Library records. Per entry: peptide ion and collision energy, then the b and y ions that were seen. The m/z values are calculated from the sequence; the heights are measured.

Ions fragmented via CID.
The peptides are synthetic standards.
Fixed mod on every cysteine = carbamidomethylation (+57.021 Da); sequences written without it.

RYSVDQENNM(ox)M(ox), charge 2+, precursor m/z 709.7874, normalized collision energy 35
313.089	37 <y2+>
320.172	21 <b2+>
375.182	3 <b6++>
407.204	22 <b3+>
427.132	34 <y3+>
506.272	100 <b4+>
541.174	54 <y4+>
553.747	4 <b9++>
621.299	86 <b5+>
627.264	96 <b10++>
670.217	39 <y5+>
749.358	88 <b6+>
798.276	43 <y6+>
878.400	86 <b7+>
913.303	61 <y7+>
992.443	51 <b8+>
1012.371	17 <y8+>
1099.403	21 <y9+>
1106.486	45 <b9+>
1253.521	47 <b10+>

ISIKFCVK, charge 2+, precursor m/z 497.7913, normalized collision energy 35
147.113	3 <y1+>
201.123	10 <b2+>
246.181	4 <y2+>
314.207	2 <b3+>
341.191	9 <y5++>
375.204	2 <b6++>
397.733	61 <y6++>
406.212	9 <y3+>
441.249	100 <y7++>
442.302	18 <b4+>
553.280	80 <y4+>
589.371	5 <b5+>
681.375	61 <y5+>
749.401	5 <b6+>
794.459	42 <y6+>
848.470	22 <b7+>
881.491	20 <y7+>

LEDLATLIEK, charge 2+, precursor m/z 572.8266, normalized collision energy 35
243.134	27 <b2+>
276.155	4 <y2+>
358.161	22 <b3+>
389.239	7 <y3+>
471.245	12 <b4+>
502.324	9 <y4+>
542.282	13 <b5+>
603.371	30 <y5+>
643.330	3 <b6+>
674.408	46 <y6+>
756.414	4 <b7+>
787.492	16 <y7+>
869.498	4 <b8+>
902.519	100 <y8+>
998.540	4 <b9+>
1031.562	6 <y9+>

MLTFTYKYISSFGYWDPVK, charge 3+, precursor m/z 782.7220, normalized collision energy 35
245.132	2 <b2+>
343.234	19 <y3+>
346.180	3 <b3+>
404.205	3 <y6++>
458.261	22 <y4+>
493.248	4 <b4+>
506.250	12 <y8++>
524.762	4 <b8++>
549.766	4 <y9++>
581.304	12 <b9++>
593.282	8 <y10++>
594.296	10 <b5+>
624.820	7 <b10++>
644.340	38 <y5+>
649.824	6 <y11++>
668.336	13 <b11++>
731.356	6 <y12++>
741.870	16 <b12++>
757.359	18 <b6+>
770.381	15 <b13++>
795.404	2 <y13++>
807.404	33 <y6+>
851.913	4 <b14++>
864.425	100 <y7+>
876.935	6 <y14++>
885.454	5 <b7+>
927.459	12 <y15++>
944.953	33 <b15++>
1000.993	9 <y16++>
1002.466	26 <b16++>
1011.493	30 <y8+>
1048.517	8 <b8+>
1050.992	8 <b17++>
1051.517	45 <y17++>
1098.526	8 <y9+>
1100.527	27 <b18++>
1108.059	3 <y18++>
1161.601	16 <b9+>
1185.557	17 <y10+>
1248.633	7 <b10+>
1335.665	4 <b11+>
1482.734	1 <b12+>
1702.819	1 <b14+>

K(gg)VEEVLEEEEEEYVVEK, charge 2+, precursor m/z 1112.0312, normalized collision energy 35
342.214	9 <b2+>
375.224	17 <y3+>
471.256	15 <b3+>
474.292	13 <y4+>
535.772	1 <b8++>
600.299	14 <b4+>
637.356	21 <y5+>
664.814	1 <b10++>
699.367	46 <b5+>
729.336	2 <b11++>
766.398	20 <y6+>
793.857	3 <b12++>
812.451	46 <b6+>
875.389	3 <b13++>
895.441	19 <y7+>
924.923	9 <b14++>
941.494	39 <b7+>
974.457	2 <b15++>
1024.483	25 <y8+>
1038.978	2 <b16++>
1070.536	30 <b8+>
1153.526	40 <y9+>
1199.579	17 <b9+>
1282.568	59 <y10+>
1328.622	11 <b10+>
1411.611	73 <y11+>
1457.664	9 <b11+>
1524.695	100 <y12+>
1586.707	12 <b12+>
1623.764	30 <y13+>
1749.770	16 <b13+>
1752.806	22 <y14+>
1848.839	26 <b14+>
1881.849	34 <y15+>
1947.907	16 <b15+>
1980.917	1 <y16+>

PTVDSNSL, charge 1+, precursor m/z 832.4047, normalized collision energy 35
298.176	10 <b3+>
333.177	3 <y3+>
413.203	100 <b4+>
420.209	7 <y4+>
500.235	43 <b5+>
535.236	32 <y5+>
614.278	66 <b6+>
634.304	31 <y6+>
701.310	86 <b7+>
735.352	8 <y7+>

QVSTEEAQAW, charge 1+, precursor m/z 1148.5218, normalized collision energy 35
404.193	1 <y3+>
475.230	2 <y4+>
545.257	2 <b5+>
604.273	2 <y5+>
674.299	8 <b6+>
733.315	2 <y6+>
745.336	19 <b7+>
834.363	3 <y7+>
873.395	40 <b8+>
921.395	9 <y8+>
944.432	100 <b9+>

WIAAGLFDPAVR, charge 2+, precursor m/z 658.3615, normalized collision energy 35
300.171	21 <b2+>
371.208	20 <b3+>
442.245	67 <b4+>
499.266	12 <b5+>
508.780	7 <y10++>
557.304	27 <y5+>
565.322	1 <y11++>
612.350	38 <b6+>
704.373	77 <y6+>
759.419	16 <b7+>
817.457	22 <y7+>
874.446	87 <b8+>
945.515	38 <y9+>
1016.552	100 <y10+>
1129.636	2 <y11+>
1141.604	4 <b11+>

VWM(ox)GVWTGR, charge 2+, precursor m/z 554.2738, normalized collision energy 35
232.140	5 <y2+>
286.155	28 <b2+>
333.188	15 <y3+>
411.700	9 <y7++>
433.190	31 <b3+>
490.212	9 <b4+>
504.740	32 <y8++>
519.267	72 <y4+>
589.280	36 <b5+>
618.336	9 <y5+>
675.357	90 <y6+>
775.360	11 <b6+>
822.393	100 <y7+>
876.407	4 <b7+>
1008.472	1 <y8+>

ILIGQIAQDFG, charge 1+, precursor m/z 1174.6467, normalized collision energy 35
397.281	2 <b4+>
466.193	2 <y4+>
525.340	8 <b5+>
537.230	2 <y5+>
638.424	21 <b6+>
650.314	8 <y6+>
709.461	16 <b7+>
778.373	3 <y7+>
835.394	9 <y8+>
837.519	29 <b8+>
948.479	25 <y9+>
952.546	66 <b9+>
1061.563	3 <y10+>
1099.615	100 <b10+>

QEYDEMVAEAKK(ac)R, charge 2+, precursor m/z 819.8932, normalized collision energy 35
258.108	3 <b2+>
345.224	17 <y2+>
372.722	3 <y6++>
421.172	7 <b3+>
422.256	2 <y7++>
473.319	24 <y3+>
487.776	5 <y8++>
536.199	6 <b4+>
544.357	53 <y4+>
552.298	36 <y9++>
609.811	5 <y10++>
647.785	34 <b11++>
665.241	8 <b5+>
673.399	43 <y5+>
691.343	60 <y11++>
732.837	3 <b12++>
744.436	100 <y6+>
755.864	23 <y12++>
796.282	7 <b6+>
843.505	47 <y7+>
895.350	9 <b7+>
966.387	5 <b8+>
974.545	30 <y8+>
1095.430	12 <b9+>
1103.588	28 <y9+>
1166.467	7 <b10+>
1218.615	19 <y10+>
1294.562	3 <b11+>
1381.678	11 <y11+>
1464.667	7 <b12+>